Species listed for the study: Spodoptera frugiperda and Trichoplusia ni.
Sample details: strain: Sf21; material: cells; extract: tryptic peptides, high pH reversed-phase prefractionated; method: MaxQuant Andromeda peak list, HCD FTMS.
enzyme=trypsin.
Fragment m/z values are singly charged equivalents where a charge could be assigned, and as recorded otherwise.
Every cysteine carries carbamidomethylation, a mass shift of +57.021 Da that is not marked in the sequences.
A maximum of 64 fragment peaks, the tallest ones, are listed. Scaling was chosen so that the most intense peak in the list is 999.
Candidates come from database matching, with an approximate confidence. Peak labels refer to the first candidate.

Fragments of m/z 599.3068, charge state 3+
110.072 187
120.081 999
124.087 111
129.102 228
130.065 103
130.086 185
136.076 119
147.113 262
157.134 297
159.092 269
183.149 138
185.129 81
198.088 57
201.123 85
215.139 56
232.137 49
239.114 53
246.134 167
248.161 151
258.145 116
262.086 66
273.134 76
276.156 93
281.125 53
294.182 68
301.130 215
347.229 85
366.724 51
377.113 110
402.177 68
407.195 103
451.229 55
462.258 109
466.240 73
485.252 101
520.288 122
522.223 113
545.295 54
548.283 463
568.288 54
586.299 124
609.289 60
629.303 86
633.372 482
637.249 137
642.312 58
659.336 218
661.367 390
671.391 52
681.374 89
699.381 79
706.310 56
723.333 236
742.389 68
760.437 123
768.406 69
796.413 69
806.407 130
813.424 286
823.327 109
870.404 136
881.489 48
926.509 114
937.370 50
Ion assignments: y1+ 147.113, y2+ 248.161, y3+ 347.229, y4+ 462.258, y5+ 609.289, y6+ 723.333, y7+ 870.404, b2+ 185.129, b4+ 485.252, b5+ 586.299, b6+ 699.381, b7+ 813.424, b8+ 926.509, y1-H2O+ 129.102, y1-NH3+ 130.086, y5-CH4SO+ 545.295, y6-CH4SO+ 659.336, y6-NH3+ 706.310, y7-CH4SO+ 806.407, b5-H2O+ 568.288, b6-H2O+ 681.374, a2+ 157.134, a6+ 671.391, int. VT 201.123, int. TL 215.139, int. HT 239.114, int. NM[+15.9949] 262.086, int. YH-CO 273.134, int. YH 301.130, int. NM[+15.9949]D 377.113, int. YHT 402.177, int. HTLN 466.240, imm(H) 110.072, imm(F) 120.081, imm(Y) 136.076
Best match: AIYHTLNLFNM[+15.9949]DVTK (confidence 99%)
Mods: oxidation on M11 | Elemental formula: C81H126N20O24S | Theoretical neutral mass: 1794.8975 Da | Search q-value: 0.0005 | Neutral mass: 1794.899 Da | Order not shown by the fragments: A1-I2, Y3-H4